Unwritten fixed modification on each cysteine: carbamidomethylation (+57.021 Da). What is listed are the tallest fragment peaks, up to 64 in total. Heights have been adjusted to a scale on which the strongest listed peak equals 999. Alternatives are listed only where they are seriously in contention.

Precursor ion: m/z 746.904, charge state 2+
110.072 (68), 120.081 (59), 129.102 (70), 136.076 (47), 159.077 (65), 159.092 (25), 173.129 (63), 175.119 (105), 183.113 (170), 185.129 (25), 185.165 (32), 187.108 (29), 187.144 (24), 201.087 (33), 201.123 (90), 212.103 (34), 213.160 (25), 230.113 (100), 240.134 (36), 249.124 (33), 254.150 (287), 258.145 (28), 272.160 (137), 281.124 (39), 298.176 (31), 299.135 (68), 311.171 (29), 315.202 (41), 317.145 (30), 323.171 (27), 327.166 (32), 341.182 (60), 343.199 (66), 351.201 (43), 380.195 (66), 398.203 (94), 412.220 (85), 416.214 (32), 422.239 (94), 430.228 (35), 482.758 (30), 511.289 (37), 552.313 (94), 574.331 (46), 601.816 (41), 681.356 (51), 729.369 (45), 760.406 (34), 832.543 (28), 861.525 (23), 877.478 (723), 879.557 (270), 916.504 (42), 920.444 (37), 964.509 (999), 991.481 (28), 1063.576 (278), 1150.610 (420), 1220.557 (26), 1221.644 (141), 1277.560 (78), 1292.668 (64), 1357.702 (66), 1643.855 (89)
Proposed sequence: LSAASVSPVETYIR
Assignment confidence: almost certain
Calculated mass: 1491.7933 Da
Explained intensity: 69%
Backbone bonds with an ion: 9 of 13
Protein match: Enoyl reductase (ER) domain-containing protein (NEMVEDRAFT_v1g130055, A7SSL9)
Taxon: Nematostella vectensis
Explained peaks: imm(Y) 136.076, internal SA 159.077, a2 173.129, y1 175.119, b2-H2O 183.113, internal SV 187.108, b2 201.123, internal SAA-H2O 212.103, internal SAA 230.113, internal ASV-H2O 240.134, b3-H2O 254.150, internal ASV 258.145, b3 272.160, a4 315.202, internal SAAS 317.145, b4 343.199, b5-H2O 412.220, b5 430.228, y8++ 482.758, b6-H2O 511.289, y4 552.313, y5 681.356, y7 877.478, y8 964.509, y9 1063.576, y10 1150.610, y11 1221.644

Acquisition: Source organism: Nematostella vectensis. Proteolysis: trypsin. Instrument = Q Exactive. Peaks come from MaxQuant's processed lists, in which most multiply charged fragments are given as 1+.